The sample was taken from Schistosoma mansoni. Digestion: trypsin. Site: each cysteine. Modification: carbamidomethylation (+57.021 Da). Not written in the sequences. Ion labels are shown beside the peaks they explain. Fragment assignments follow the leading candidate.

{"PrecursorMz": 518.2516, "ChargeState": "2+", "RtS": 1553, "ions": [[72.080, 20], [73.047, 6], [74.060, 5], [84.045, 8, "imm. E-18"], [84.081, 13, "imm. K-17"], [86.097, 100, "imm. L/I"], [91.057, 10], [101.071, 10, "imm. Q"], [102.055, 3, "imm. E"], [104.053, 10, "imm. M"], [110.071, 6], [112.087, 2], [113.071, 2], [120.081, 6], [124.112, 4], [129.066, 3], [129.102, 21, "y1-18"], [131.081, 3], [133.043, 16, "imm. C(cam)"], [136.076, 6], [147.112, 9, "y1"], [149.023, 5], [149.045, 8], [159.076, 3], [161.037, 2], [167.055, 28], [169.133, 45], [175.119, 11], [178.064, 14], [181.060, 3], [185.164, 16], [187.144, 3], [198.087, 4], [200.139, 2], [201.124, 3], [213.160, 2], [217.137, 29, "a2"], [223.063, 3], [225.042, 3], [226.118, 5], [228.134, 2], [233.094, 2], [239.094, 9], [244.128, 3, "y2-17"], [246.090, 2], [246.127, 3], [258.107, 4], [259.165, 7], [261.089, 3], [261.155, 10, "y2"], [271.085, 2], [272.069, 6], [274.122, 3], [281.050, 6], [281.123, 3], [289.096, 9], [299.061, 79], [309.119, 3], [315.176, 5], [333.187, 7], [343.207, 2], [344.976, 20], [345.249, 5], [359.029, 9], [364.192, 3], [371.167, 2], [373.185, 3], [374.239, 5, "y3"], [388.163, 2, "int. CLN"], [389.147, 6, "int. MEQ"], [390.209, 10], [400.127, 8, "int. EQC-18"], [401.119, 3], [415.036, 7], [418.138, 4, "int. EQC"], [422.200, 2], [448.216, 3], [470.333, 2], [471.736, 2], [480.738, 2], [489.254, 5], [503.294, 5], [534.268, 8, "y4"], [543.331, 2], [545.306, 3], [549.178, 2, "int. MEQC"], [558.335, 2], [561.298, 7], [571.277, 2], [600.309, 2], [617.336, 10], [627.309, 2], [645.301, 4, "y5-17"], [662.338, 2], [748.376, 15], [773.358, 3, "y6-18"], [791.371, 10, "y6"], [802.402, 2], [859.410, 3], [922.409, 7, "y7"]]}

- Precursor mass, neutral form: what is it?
  1034.489 Da, from (m/z − 1.00728) × 2.

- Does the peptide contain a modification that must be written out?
  No, none to report.

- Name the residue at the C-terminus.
  That is lysine (K).

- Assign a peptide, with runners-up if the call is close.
  - IMEQCLNK, probability 0.99

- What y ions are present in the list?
  y1, y2, y3, y4, y6 and y7.

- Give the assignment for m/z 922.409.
  m/z 922.409 is due to y7, that is, the last 7 residues (MEQCLNK), charge 1+.

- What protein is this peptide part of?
  Complex I-49kD (A0A5K4FC35), residues 340 to 347; the same sequence is also encoded elsewhere (other genes: 2).